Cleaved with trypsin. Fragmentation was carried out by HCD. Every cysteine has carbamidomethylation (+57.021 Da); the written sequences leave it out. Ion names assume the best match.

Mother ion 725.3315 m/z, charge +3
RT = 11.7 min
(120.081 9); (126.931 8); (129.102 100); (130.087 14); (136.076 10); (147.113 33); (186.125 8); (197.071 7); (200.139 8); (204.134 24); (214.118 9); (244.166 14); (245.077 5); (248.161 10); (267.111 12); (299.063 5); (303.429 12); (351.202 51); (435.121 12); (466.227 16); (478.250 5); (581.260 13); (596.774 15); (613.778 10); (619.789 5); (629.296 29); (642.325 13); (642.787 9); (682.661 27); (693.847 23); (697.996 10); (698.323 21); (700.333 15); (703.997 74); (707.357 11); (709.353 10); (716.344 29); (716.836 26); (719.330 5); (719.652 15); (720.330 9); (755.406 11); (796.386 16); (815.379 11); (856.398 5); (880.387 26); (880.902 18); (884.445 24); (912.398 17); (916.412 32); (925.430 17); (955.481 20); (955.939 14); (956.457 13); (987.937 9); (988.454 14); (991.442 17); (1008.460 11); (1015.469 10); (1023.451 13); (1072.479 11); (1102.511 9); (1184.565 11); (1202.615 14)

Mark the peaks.
147.11 = y1 +K, 204.13 = y2 +G, 351.20 = y3 +F, 466.23 = y4 +D, 581.26 = y5 +D, 709.35 = y6 +K, 796.39 = y7 +S, 925.43 = y8 +E, 1072.48 = y9 +M(ox), 987.94 = y17²⁺, 1023.45 = y18²⁺ +A, 200.14 = b2 +KA, 642.33 = b6, 755.41 = b7 +L, 884.45 = b8 +E, 955.48 = b9 +A, 478.25 = b9²⁺, 1102.51 = b10 +M(ox), 912.40 = b16²⁺, 129.10 = y1-H2O, 130.09 = y1-NH3, 186.13 = y2-H2O, 1008.46 = y9-CH4SO, 991.44 = y18-CH4SO²⁺, 704.00 = precursor-CH4SO³⁺, 719.33 = precursor-H2O³⁺, 719.65 = precursor-NH3³⁺, 120.08 = immonium F

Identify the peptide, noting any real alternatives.
1. KAAQNELEAM(ox)M(ox)ESKDDFGK - 99%

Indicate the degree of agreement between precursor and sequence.
Against the calculated m/z of 725.3295, the error is +2.7 ppm.

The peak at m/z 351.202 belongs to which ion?
m/z 351.202 is labelled y3, which refers to the last 3 residues (FGK), charge 1+.

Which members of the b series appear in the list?
b2, b6, b7, b8, b9, b10 and b16.